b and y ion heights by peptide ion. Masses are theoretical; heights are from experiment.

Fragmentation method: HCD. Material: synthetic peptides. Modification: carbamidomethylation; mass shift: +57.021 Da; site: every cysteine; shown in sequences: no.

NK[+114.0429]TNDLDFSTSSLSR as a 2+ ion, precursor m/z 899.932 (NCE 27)
175.119  0.080 [y1], 262.151  0.110 [y2], 357.188  0.850 [b2], 375.235  0.080 [y3], 458.236  0.290 [b3],
462.267  0.150 [y4], 549.299  0.190 [y5], 572.279  0.060 [b4], 650.347  0.140 [y6], 687.306  0.130 [b5],
737.379  0.430 [y7], 800.390  0.140 [b6], 842.910  0.460 [y14(2+)], 884.447  0.500 [y8], 915.417  0.140 [b7],
999.474  0.630 [y9], 1062.485  0.130 [b8], 1112.558  0.380 [y10], 1227.585  0.230 [y11], 1341.628  0.480 [y12],
1424.629  0.110 [b12], 1442.676  1.000 [y13]

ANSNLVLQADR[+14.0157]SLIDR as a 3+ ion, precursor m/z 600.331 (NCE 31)
175.119  0.140 [y1], 186.087  0.190 [b2], 273.119  0.060 [b3], 290.146  0.010 [y2], 387.162  0.020 [b4],
387.235  0.110 [y6(2+)], 403.230  0.010 [y3], 444.749  0.020 [y7(2+)], 480.267  0.080 [y8(2+)], 500.246  0.040 [b5],
544.296  0.180 [y9(2+)], 600.838  1.000 [y10(2+)], 603.346  0.030 [y5], 650.373  0.990 [y11(2+)], 706.915  0.450 [y12(2+)],
712.399  0.020 [b7], 755.423  0.050 [b14(2+)], 763.936  0.370 [y13(2+)], 773.463  0.020 [y6], 807.452  0.870 [y14(2+)],
812.936  0.050 [b15(2+)], 864.474  0.050 [y15(2+)]

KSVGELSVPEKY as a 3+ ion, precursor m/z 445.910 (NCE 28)
182.081  0.020 [y1], 268.639  0.530 [y4(2+)], 310.176  0.230 [y2], 315.203  0.010 [b3], 318.174  0.030 [y5(2+)],
351.195  0.060 [b7(2+)], 372.224  0.010 [b4], 439.219  0.060 [y3], 501.267  0.180 [b5], 536.271  1.000 [y4],
614.351  0.140 [b6], 635.340  0.070 [y5], 701.383  0.450 [b7], 722.372  0.060 [y6], 800.451  0.080 [b8]

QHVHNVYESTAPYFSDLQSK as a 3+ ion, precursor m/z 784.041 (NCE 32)
147.113  0.030 [y1], 234.145  0.050 [y2], 266.125  0.030 [b2], 308.651  0.030 [b5(2+)], 358.185  0.150 [b6(2+)],
362.203  0.080 [y3], 365.193  0.030 [b3], 439.717  0.110 [b7(2+)], 475.287  0.150 [y4], 502.252  0.020 [b4],
504.238  0.300 [b8(2+)], 542.769  0.360 [y9(2+)], 547.754  0.070 [b9(2+)], 578.288  0.030 [y10(2+)], 590.314  0.050 [y5],
598.278  0.090 [b10(2+)], 616.295  0.090 [b5], 677.346  0.240 [y6], 715.363  0.200 [b6], 824.415  0.430 [y7],
878.427  0.080 [b7], 987.478  0.230 [y8], 1007.469  0.080 [b8], 1084.531  1.000 [y9], 1155.568  0.100 [y10],
1266.586  0.030 [b11], 1343.648  0.030 [y12]

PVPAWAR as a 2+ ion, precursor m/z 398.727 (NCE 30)
175.119  0.070 [y1], 197.128  0.150 [b2], 246.156  0.020 [y2], 300.666  0.250 [y5(2+)], 432.235  0.110 [y3],
503.272  0.160 [y4], 600.325  1.000 [y5], 699.394  0.030 [y6]

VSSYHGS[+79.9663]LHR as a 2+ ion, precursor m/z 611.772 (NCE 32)
175.119  1.000 [y1], 187.108  0.280 [b2], 274.140  0.180 [b3], 312.178  0.310 [y2], 393.674  0.580 [y6(2+)],
425.262  0.180 [y3], 475.206  0.320 [y7(2+)], 518.722  0.410 [y8(2+)], 562.238  0.980 [y9(2+)], 574.262  0.280 [b5],
649.282  0.320 [y5], 786.341  0.310 [y6]

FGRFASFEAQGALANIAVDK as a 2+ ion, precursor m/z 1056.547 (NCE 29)
147.113  0.250 [y1], 262.140  1.000 [y2], 361.208  0.750 [y3], 432.245  1.000 [y4], 635.304  0.500 [b12(2+)],
691.846  0.250 [b13(2+)], 727.365  0.500 [b14(2+)], 730.409  0.250 [y7], 784.386  0.750 [b15(2+)], 840.928  1.000 [b16(2+)],
942.447  0.500 [b8], 983.495  0.500 [b19(2+)], 1141.542  0.500 [b10], 1269.601  0.500 [b12], 1382.685  0.250 [b13],
1453.722  0.500 [b14], 1680.849  0.250 [b16]

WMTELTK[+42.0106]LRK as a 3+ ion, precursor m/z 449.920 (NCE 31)
147.113  0.150 [y1], 208.653  0.020 [y3(2+)], 293.705  0.080 [y4(2+)], 303.214  0.130 [y2], 318.127  0.030 [b2],
344.229  0.150 [y5(2+)], 400.771  0.420 [y6(2+)], 416.298  0.370 [y3], 465.293  0.240 [y7(2+)], 515.816  0.960 [y8(2+)],
581.337  0.990 [y9(2+)], 586.404  0.500 [y4], 687.451  1.000 [y5], 800.535  0.690 [y6], 929.578  0.360 [y7],
1030.625  0.180 [y8]

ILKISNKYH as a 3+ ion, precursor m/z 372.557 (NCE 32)
156.077  1.000 [y1], 319.140  0.640 [y2], 355.270  0.150 [b3], 445.248  0.280 [y7(2+)], 447.235  0.150 [y3],
501.790  0.040 [y8(2+)], 561.278  0.140 [y4], 648.310  0.740 [y5], 761.394  0.740 [y6]

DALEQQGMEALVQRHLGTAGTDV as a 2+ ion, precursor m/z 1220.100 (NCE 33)
187.071  0.570 [b2], 300.155  1.000 [b3], 429.198  0.770 [b4], 557.257  0.270 [b5], 685.315  0.160 [b6],
733.373  0.190 [y8], 742.337  0.290 [b7], 853.918  0.390 [b15(2+)], 870.432  0.240 [y9], 910.460  0.250 [b16(2+)],
938.970  0.260 [b17(2+)], 941.976  0.250 [y18(2+)], 989.494  0.500 [b18(2+)], 1006.005  0.250 [y19(2+)], 1025.013  0.190 [b19(2+)],
1026.533  0.330 [y10], 1070.526  0.360 [y20(2+)], 1127.068  0.240 [y21(2+)], 1154.591  0.550 [y11], 1161.561  0.480 [b22(2+)],
1162.587  0.210 [y22(2+)], 1253.660  0.470 [y12], 1366.744  0.440 [y13], 1437.781  0.230 [y14]

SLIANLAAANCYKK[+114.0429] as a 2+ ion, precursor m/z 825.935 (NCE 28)
201.123  0.290 [b2], 261.156  0.120 [y1], 314.207  0.270 [b3], 385.245  0.130 [b4], 389.251  0.130 [y2],
499.287  0.110 [b5], 552.314  0.140 [y3], 576.795  0.030 [y9(2+)], 612.372  0.170 [b6], 633.817  0.030 [y10(2+)],
669.335  0.080 [y11(2+)], 683.409  0.070 [b7], 712.345  0.130 [y4], 725.877  0.080 [y12(2+)], 754.446  0.030 [b8],
826.388  0.640 [y5], 897.425  0.460 [y6], 968.462  0.690 [y7], 1039.499  1.000 [y8], 1152.583  0.250 [y9],
1266.626  0.330 [y10], 1337.663  0.310 [y11], 1450.747  0.050 [y12]

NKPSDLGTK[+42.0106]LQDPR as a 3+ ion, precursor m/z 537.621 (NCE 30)
175.119  0.040 [y1], 243.145  0.050 [b2], 272.172  1.000 [y2], 387.199  0.030 [y3], 399.727  0.010 [y6(2+)],
450.251  0.010 [y7(2+)], 515.257  0.150 [y4], 542.257  0.050 [b5], 628.341  0.200 [y5], 655.341  0.030 [b6],
712.362  0.050 [b7], 798.447  0.090 [y6], 813.410  0.040 [b8], 899.495  0.030 [y7], 956.516  0.020 [y8],
983.516  0.060 [b9], 1096.600  0.010 [b10]